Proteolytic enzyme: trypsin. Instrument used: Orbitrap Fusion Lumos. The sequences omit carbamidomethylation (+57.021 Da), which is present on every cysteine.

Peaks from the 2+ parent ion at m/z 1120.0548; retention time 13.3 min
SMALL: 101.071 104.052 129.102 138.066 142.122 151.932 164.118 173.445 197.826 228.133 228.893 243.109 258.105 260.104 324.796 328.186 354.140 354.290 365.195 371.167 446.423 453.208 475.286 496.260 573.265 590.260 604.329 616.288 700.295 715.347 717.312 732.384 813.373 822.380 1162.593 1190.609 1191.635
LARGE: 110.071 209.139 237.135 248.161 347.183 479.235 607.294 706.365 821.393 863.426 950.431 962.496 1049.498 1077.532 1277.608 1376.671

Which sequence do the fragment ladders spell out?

From precursor m/z 1120.0548 and charge 2+, the neutral mass comes to 2238.095 Da.

y series, C-terminal residue first, counted from water plus a proton (19.018):
y2 248.161: +229.143 = a gap that could be K + T
y4 475.286: +227.125 = a gap that could be A + R, or L/I + N, or Q + V
y5 604.329: +129.043 = E
y6 732.384: +128.055 = Q
y7 863.426: +131.042 = M
y8 962.496: +99.070 = V
y9 1077.532: +115.036 = D
y10 1190.609: +113.077 = L/I
From the last y ion up to MH+: 1048.49 = a gap of unknown composition

Here is the b series, read from the N-terminus and starting from a proton (1.007):
b2 237.135: +236.128 = a gap that could be H + V
b3 365.195: +128.060 = Q
b4 479.235: +114.040 = N
b5 607.294: +128.059 = Q
b6 706.365: +99.071 = V
b7 821.393: +115.028 = D
b8 950.431: +129.038 = E
b9 1049.498: +99.067 = V
b10 1162.593: +113.095 = L/I
b11 1277.608: +115.015 = D
b12 1376.671: +99.063 = V

Together the steps give [gap 236.128]QNQVDEVLDVMQE[gap 227.125][gap 229.143], with each open stretch written as its mass. Mass does not tell L from I, so L stands for either.

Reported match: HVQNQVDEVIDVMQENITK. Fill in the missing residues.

Gap 236.128 -> HV (236.127)
Gap 227.125 -> NI (227.127)
Gap 229.143 -> TK (229.143)
Whole peptide: calculated 2238.095 Da, measured 2238.095.

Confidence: almost certain
What each peak is: {"immonium Q": 101.071, "immonium M": 104.052, "immonium H": 110.071, "y1-H2O": 129.102, "a2": 209.139, "int(VQ)": 228.133, "b2": 237.135, "int(QN)": 243.109, "y2": 248.161, "int(MQ)": 260.104, "int(VID)": 328.186, "b3-H2O": 347.183, "b3": 365.195, "int(QNQ)": 371.167, "y4": 475.286, "b4": 479.235, "b5-NH3": 590.260, "y5": 604.329, "b5": 607.294, "b6": 706.365, "y6": 732.384, "b7": 821.393, "y7": 863.426, "b8": 950.431, "y8": 962.496, "b9": 1049.498, "y9": 1077.532, "b10": 1162.593, "y10": 1190.609, "b11": 1277.608, "b12": 1376.671}